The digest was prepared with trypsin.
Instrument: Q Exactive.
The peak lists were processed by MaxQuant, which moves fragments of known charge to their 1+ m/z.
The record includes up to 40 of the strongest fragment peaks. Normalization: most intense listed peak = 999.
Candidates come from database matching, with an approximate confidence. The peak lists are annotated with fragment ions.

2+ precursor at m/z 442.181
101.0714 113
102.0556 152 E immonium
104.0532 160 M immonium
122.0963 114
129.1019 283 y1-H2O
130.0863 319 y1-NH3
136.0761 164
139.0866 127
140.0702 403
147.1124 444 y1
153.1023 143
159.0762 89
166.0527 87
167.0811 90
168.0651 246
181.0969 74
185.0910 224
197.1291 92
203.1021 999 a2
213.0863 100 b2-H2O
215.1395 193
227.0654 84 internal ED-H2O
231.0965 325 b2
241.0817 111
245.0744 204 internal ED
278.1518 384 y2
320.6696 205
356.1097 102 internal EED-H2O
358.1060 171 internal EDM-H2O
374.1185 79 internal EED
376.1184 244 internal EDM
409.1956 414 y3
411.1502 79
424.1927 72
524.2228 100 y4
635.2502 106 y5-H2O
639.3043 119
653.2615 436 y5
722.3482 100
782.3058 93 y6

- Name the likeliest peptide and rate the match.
  1. TEEDMMK: almost certain

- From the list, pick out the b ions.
  b2.

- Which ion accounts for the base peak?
  m/z 203.1021, ion a2, the first 2 residues (TE), charge 1+, minus CO.

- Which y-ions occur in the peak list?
  y1, y2, y3, y4, y5 and y6.